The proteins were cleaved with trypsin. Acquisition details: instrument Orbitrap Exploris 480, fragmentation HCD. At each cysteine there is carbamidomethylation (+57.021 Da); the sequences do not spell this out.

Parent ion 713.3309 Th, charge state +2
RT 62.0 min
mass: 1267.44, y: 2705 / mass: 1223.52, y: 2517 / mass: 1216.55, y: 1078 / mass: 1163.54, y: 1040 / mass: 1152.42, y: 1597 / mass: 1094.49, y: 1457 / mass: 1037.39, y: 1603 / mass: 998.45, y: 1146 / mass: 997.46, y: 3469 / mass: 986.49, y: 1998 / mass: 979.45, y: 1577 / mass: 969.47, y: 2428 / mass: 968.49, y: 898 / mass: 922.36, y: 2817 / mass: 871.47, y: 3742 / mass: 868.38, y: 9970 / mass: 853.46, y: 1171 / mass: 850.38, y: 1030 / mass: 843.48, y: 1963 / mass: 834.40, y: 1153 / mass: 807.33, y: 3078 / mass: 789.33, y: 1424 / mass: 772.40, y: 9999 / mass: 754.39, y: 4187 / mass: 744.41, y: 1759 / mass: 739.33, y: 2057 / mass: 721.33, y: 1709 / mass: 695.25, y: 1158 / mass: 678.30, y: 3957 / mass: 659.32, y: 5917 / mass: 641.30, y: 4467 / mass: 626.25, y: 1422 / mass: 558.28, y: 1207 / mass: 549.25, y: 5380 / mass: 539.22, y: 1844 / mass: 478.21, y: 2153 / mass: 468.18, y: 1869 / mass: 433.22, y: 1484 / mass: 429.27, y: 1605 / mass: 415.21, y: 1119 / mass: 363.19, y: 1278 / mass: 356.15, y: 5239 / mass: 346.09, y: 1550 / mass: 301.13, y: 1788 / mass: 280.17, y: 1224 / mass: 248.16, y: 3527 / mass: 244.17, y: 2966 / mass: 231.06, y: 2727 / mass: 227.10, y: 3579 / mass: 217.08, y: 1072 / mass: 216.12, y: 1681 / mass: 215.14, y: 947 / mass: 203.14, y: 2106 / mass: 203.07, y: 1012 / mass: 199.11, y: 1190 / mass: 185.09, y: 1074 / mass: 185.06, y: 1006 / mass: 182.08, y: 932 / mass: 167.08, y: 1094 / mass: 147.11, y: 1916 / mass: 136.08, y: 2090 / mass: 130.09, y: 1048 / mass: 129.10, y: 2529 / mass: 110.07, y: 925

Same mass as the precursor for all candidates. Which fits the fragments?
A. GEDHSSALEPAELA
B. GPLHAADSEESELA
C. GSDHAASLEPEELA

Answer: C, GSDHAASLEPEELA. b and y ion matches: 3 for A, 3 for B and 9 for C.

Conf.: 0.99
Explained peaks: 203.14 is y2 | 558.28 is y5 | 641.30 is y12++ | 468.18 is b5 | 539.22 is b6 | 626.25 is b7 | 739.33 is b8 | 868.38 is b9 | 1223.52 is b12 | 721.33 is b8-H2O | 850.38 is b9-H2O | 356.15 is internal EPE | 110.07 is Imm-H